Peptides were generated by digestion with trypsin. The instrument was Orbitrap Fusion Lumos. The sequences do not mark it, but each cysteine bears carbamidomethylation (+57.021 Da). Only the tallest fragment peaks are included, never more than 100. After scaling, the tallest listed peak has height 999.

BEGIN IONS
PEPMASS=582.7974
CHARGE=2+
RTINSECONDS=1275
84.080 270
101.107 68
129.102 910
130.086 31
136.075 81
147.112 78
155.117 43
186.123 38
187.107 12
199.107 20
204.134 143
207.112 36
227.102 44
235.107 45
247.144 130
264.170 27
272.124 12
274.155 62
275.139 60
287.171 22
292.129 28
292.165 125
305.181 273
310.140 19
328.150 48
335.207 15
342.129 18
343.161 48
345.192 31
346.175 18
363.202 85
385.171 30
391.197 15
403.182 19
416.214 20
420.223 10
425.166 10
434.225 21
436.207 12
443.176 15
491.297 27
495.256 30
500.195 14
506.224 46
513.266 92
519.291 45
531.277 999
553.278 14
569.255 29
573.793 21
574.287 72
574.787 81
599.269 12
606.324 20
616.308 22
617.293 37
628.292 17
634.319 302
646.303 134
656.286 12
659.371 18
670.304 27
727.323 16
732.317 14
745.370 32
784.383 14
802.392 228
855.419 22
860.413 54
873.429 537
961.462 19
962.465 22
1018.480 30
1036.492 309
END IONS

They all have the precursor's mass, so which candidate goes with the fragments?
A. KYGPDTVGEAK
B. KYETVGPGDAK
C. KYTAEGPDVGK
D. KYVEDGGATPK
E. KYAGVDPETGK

E, which is KYAGVDPETGK. Matched b and y ion counts: 5 for A, 5 for B, 7 for C, 5 for D and 18 for E.

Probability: 0.99
Identified fragments: 84.080 = immonium K-NH3, 101.107 = a(1), 129.102 = y(1)-H2O, 130.086 = y(1)-NH3, 136.075 = immonium Y, 147.112 = y(1), 186.123 = y(2)-H2O, 187.107 = y(2)-NH3, 199.107 = int PE-CO, 204.134 = y(2), 207.112 = int YA-CO, 227.102 = int PE, 235.107 = int YA, 264.170 = a(2), 272.124 = int GVD, 274.155 = b(2)-H2O, 275.139 = b(2)-NH3, 287.171 = y(3)-H2O, 292.129 = int YAG, 292.165 = b(2), 305.181 = y(3), 310.140 = int PET-H2O, 328.150 = int PET, 335.207 = a(3), 342.129 = int DPE, 343.161 = int AGVD, 345.192 = b(3)-H2O, 346.175 = b(3)-NH3, 363.202 = b(3), 385.171 = int PETG, 391.197 = int YAGV, 416.214 = y(4)-H2O, 420.223 = b(4), 434.225 = y(4), 443.176 = int DPET, 491.297 = a(5), 513.266 = y(5)-H2O, 519.291 = b(5), 531.277 = y(5), 573.793 = prec-H2O^2, 574.287 = prec-NH3^2, 574.787 = prec-NH3^2 iso1, 606.324 = a(6), 616.308 = b(6)-H2O, 617.293 = b(6)-NH3, 628.292 = y(6)-H2O, 634.319 = b(6), 646.303 = y(6), 745.370 = y(7), 784.383 = y(8)-H2O, 802.392 = y(8), 855.419 = y(9)-H2O, 860.413 = b(8), 873.429 = y(9), 961.462 = b(9), 962.465 = b(9) iso1, 1018.480 = b(10), 1036.492 = y(10)